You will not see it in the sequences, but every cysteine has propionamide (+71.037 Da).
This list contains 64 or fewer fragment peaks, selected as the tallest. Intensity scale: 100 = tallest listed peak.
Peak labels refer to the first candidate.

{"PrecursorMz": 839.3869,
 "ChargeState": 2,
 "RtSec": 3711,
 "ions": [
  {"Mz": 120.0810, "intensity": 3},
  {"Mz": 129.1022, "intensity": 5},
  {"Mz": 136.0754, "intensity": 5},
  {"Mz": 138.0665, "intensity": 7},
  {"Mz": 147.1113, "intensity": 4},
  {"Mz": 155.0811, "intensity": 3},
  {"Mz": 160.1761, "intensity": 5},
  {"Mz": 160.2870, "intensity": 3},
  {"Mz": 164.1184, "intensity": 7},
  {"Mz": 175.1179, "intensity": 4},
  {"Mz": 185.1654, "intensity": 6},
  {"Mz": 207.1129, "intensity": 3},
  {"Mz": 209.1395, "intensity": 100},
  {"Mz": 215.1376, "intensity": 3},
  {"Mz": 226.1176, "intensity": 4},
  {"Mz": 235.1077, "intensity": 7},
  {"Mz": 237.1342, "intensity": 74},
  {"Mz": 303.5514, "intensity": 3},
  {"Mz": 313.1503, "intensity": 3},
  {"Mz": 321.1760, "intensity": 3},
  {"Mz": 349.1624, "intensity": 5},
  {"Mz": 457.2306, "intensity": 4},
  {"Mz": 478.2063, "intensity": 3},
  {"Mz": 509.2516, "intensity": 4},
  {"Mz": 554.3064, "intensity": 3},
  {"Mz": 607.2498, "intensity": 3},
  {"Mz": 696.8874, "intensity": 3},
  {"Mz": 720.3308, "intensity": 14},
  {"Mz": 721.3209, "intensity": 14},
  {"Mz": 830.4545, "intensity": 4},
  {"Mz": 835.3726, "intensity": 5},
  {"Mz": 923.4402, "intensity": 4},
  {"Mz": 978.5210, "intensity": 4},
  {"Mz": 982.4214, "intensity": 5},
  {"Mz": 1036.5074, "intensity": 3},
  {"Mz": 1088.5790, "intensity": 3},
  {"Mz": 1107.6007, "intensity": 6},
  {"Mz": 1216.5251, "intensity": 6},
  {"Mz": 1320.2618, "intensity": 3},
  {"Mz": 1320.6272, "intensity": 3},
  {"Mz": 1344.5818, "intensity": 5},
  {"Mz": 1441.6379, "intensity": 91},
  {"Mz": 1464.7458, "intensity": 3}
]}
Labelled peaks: 175.1179 y1 +R, 349.1624 y2 +C, 478.2063 y3 +E, 607.2498 y4 +E, 720.3308 y5 +I, 982.4214 y7 +FD, 1216.5251 y9 +SF, 1344.5818 y11 +GA, 1441.6379 y12 +P, 721.3209 y12(2+), 237.1342 b2 +HV, 209.1395 a2, 155.0811 int PG, 207.1129 int SF-CO, 226.1176 int PGA, 235.1077 int SF, 313.1503 int PGAS, 120.0810 Imm-F
Suggested sequence: HVPGASFFDIEECR, probability 0.99
Molecular formula: C74H108N20O23S | Calculated mass: 1676.7617 Da | Mass error: -1.5 ppm | Cleavages seen: 9 of 13 | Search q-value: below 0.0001 | Observed mass: 1676.759 Da | Order not shown by the fragments: H1-V2, G4-A5, S6-F7, F8-D9

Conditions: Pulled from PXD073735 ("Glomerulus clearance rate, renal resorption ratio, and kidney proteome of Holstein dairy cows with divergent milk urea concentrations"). Organism: Bos taurus. Proteolysis: trypsin. Instrument = Q Exactive HF.